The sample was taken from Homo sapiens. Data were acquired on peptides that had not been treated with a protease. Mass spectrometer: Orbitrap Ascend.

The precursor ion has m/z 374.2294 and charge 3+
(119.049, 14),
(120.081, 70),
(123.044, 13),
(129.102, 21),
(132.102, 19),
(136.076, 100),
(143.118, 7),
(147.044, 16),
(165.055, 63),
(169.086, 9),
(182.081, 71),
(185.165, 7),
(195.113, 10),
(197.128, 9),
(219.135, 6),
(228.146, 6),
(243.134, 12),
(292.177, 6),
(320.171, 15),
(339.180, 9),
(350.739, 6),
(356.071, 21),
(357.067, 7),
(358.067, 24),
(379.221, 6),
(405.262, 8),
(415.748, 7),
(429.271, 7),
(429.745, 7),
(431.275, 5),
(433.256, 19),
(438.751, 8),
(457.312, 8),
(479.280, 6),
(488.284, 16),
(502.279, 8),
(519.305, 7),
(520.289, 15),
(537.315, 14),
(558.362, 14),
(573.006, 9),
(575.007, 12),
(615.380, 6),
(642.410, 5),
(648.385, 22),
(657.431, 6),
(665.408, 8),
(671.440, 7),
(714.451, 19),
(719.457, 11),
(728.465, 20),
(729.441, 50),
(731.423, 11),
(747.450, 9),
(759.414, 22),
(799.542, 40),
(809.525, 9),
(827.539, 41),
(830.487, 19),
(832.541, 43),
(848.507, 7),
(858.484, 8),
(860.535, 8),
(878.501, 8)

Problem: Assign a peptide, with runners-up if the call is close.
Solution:
- RYLSKVLEL	99%

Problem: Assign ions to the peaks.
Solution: 132.102 y1, 320.171 b2, 433.256 b3, 520.289 b4, 648.385 b5, 747.450 b6, 860.535 b7, 243.134 y2-H2O, 502.279 b4-H2O, 729.441 b6-H2O, 292.177 a2, 405.262 a3, 719.457 a6, 832.541 a7, 136.076 Imm-Y

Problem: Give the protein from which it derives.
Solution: UPF0235 protein C15orf40 (C15orf40, Q8WUR7), residues 105 to 113.

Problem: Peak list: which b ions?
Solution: b2, b3, b4, b5, b6 and b7.

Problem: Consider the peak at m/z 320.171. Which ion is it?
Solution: The peak at m/z 320.171 is b2: the first 2 residues (RY), charge 1+.

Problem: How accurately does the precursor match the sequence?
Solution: Calculated m/z: 374.2290; error: +1.0 ppm.